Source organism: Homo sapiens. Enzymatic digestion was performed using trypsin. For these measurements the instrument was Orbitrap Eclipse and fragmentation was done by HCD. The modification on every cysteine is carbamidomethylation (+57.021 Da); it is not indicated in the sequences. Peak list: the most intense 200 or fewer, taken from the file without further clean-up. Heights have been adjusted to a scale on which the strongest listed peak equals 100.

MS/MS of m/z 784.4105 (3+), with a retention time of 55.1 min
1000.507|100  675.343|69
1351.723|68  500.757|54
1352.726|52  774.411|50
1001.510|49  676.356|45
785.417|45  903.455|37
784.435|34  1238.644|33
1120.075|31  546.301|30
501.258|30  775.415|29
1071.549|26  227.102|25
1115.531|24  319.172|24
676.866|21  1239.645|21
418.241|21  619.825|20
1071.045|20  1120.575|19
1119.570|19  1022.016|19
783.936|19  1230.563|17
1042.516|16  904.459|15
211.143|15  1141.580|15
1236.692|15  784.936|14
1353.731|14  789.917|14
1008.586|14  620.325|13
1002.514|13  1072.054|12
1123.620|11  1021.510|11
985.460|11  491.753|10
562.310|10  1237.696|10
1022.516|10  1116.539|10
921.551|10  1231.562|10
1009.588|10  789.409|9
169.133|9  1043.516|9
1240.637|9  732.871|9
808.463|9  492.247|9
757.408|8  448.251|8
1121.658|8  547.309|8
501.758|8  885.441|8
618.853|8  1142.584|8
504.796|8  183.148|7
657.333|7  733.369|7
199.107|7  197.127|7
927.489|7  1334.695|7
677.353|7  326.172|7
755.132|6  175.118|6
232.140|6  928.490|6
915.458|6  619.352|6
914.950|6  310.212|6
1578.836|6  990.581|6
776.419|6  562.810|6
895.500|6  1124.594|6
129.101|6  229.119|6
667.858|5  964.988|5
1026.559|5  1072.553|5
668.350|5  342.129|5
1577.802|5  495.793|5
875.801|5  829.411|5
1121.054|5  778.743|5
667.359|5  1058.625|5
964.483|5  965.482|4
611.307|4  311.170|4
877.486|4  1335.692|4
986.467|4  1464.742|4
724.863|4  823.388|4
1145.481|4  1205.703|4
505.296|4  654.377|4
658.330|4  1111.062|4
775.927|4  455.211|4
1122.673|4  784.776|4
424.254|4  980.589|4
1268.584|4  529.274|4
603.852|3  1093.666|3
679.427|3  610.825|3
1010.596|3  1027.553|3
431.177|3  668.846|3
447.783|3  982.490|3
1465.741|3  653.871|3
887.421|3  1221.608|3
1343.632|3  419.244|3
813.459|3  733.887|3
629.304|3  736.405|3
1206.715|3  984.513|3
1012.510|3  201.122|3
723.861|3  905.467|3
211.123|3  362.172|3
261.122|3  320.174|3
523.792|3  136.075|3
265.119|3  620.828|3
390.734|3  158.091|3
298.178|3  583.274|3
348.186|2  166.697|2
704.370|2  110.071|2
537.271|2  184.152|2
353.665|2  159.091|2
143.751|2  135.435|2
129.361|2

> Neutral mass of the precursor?
The calculation (m/z − 1.00728) × 3 returns 2350.210 Da.

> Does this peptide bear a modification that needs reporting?
No, none.

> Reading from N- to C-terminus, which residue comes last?
It is arginine (R).

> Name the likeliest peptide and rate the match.
LPVNVRELSLDDPEVEQVSGR
Estimated probability: 99%

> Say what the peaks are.
175.12 is y1 | 232.14 is y2 | 319.17 is y3 | 418.24 is y4 | 546.30 is y5 | 675.34 is y6 | 774.41 is y7 | 903.46 is y8 | 1000.51 is y9 | 500.76 is y9^2 | 1115.53 is y10 | 1230.56 is y11 | 1343.63 is y12 | 914.95 is y16^2 | 964.48 is y17^2 | 1021.51 is y18^2 | 1071.05 is y19^2 | 1119.57 is y20^2 | 211.14 is b2 | 310.21 is b3 | 424.25 is b4 | 679.43 is b6 | 808.46 is b7 | 921.55 is b8 | 1008.59 is b9 | 504.80 is b9^2 | 1121.66 is b10 | 1236.69 is b11 | 618.85 is b11^2 | 1351.72 is b12 | 676.36 is b12^2 | 1577.80 is b14 | 789.41 is b14^2 | 158.09 is y1-17 | 529.27 is y5-17 | 657.33 is y6-18 | 885.44 is y8-18 | 982.49 is y9-18 | 491.75 is y9-18^2 | 492.25 is y9-17^2 | 1012.51 is y18-18^2 | 1111.06 is y20-17^2 | 990.58 is b9-18 | 495.79 is b9-18^2 | 1334.70 is b12-17 | 667.36 is b12-18^2 | 667.86 is b12-17^2 | 183.15 is a2 | 980.59 is a9 | 1093.67 is a10 | 778.74 is precursor-17^3 | 169.13 is internal PV-28 | 197.13 is internal PV | 199.11 is internal PE-28 | 201.12 is internal LS | 227.10 is internal PE | 229.12 is internal LD | 311.17 is internal PVN | 326.17 is internal PEV | 342.13 is internal DPE | 431.18 is internal SLDD | 455.21 is internal PEVE | 583.27 is internal PEVEQ | 184.15 is a2 M+1 | 320.17 is y3 M+1 | 419.24 is y4 M+1 | 501.26 is y9^2 M+1 | 501.76 is y9^2 M+2 | 505.30 is b9^2 M+1 | 547.31 is y5 M+1 | 619.35 is b11^2 M+1 | 775.42 is y7 M+1 | 776.42 is y7 M+2 | 789.92 is b14^2 M+1 | 904.46 is y8 M+1 | 905.47 is y8 M+2 | 915.46 is y16^2 M+1 | 964.99 is y17^2 M+1 | 965.48 is y17^2 M+2 | 1001.51 is y9 M+1 | 1002.51 is y9 M+2 | 1009.59 is b9 M+1 | 1010.60 is b9 M+2 | 1022.02 is y18^2 M+1 | 1022.52 is y18^2 M+2 | 1071.55 is y19^2 M+1 | 1072.05 is y19^2 M+2 | 1072.55 is y19^2 M+3 | 1116.54 is y10 M+1 | 1120.08 is y20^2 M+1 | 1120.58 is y20^2 M+2 | 1231.56 is y11 M+1 | 1237.70 is b11 M+1 | 1335.69 is b12-17 M+1 | 1352.73 is b12 M+1 | 1353.73 is b12 M+2

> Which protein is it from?
Alanyl-tRNA editing protein Aarsd1 (AARSD1, Q9BTE6), residues 166 to 186.

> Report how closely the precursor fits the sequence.
-1.4 ppm, based on a calculated m/z of 784.4116.

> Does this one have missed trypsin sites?
Missed after R6; count 1.

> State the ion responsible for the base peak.
m/z 1000.507 is labelled y9, which refers to the last 9 residues (PEVEQVSGR), charge 1+.